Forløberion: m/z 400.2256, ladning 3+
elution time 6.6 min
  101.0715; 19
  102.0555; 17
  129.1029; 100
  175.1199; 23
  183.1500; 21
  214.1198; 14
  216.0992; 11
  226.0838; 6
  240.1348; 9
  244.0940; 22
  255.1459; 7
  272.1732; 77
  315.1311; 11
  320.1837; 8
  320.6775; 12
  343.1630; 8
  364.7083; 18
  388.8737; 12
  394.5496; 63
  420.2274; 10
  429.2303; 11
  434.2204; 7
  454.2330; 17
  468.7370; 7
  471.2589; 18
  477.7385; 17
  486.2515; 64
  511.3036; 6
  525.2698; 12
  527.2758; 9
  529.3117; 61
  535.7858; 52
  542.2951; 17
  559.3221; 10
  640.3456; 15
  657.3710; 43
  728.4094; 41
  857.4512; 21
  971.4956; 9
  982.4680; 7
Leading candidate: KVNEAQEKPR [very strong]
PTMs: none; Calculated monoisotopic mass: 1197.6466 Da; Error: +7.0 ppm; Bonds covered: 8 of 9; Protein match: RNA-binding protein (C3Y92_15630, A0A4V0YR51); Order not fixed by the main ion series: E7-K8
Peak annotations:
101.0715	imm(Q)
102.0555	imm(E)
175.1199	y1
214.1198	VN internal
216.0992	NE-CO internal
226.0838	NE-H2O internal
244.0940	NE internal
255.1459	y2-NH3
272.1732	y2
315.1311	NEA internal
320.1837	y5-H2O^2
320.6775	y5-NH3^2
343.1630	VNE internal
364.7083	y6^2
394.5496	parent-NH3^3
420.2274	y7-H2O^2
429.2303	y7^2
454.2330	b4-NH3
471.2589	b4
477.7385	y8-NH3^2
486.2515	y8^2
511.3036	y4-H2O
525.2698	b5-NH3
527.2758	y9-NH3^2
529.3117	y4
535.7858	y9^2
542.2951	b5
640.3456	y5-NH3
657.3710	y5
728.4094	y6
857.4512	y7
971.4956	y8

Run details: The sample: material: cells; genotype: wild type; treatment: electron donor: ethanol; dose: 20 mM; medium: sulfate basal medium with cobalt and vitamin B12; time: mid-exponential phase. Proteins were cut into peptides with trypsin. Instrument: Orbitrap Exploris 480; fragmentation: HCD.